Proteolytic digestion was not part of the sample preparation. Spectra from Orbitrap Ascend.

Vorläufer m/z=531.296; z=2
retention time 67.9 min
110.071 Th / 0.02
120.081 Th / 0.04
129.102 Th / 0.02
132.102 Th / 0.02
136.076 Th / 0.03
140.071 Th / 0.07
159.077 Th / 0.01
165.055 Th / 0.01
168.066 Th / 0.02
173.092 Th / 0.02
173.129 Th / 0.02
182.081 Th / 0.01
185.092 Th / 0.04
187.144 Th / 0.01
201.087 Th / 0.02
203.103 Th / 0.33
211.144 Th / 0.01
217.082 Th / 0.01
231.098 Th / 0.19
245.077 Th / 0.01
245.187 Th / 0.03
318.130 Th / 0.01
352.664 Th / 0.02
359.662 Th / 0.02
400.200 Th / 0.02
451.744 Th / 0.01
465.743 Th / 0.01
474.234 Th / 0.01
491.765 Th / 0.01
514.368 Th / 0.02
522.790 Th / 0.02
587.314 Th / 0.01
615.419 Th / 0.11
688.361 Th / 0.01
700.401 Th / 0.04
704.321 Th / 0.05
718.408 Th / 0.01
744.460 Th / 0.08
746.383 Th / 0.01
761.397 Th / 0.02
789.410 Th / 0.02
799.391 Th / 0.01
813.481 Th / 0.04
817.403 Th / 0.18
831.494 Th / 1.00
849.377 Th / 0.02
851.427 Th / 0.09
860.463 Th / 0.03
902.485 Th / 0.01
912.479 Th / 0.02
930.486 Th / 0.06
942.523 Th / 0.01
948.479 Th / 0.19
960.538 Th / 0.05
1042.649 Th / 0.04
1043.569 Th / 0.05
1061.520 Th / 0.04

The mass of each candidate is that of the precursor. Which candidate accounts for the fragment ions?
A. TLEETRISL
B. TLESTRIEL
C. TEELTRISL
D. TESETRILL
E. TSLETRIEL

Which one? D, TESETRILL. Compare the matched b and y ions: 5 for A, 6 for B, 6 for C, 14 for D and 5 for E.

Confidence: near certain, 99%
Fragment ions: 132.102 is y1, 203.103 is a2, 217.082 is internal ES, 231.098 is b2, 245.187 is y2, 318.130 is b3, 352.664 is b6++, 400.200 is b7-H2O++, 465.743 is b8++, 474.234 is internal SETR, 514.368 is y4, 615.419 is y5, 704.321 is b6, 744.460 is y6, 789.410 is a7, 799.391 is b7-H2O, 813.481 is y7-H2O, 817.403 is b7, 831.494 is y7, 912.479 is b8-H2O, 930.486 is b8, 942.523 is y8-H2O, 960.538 is y8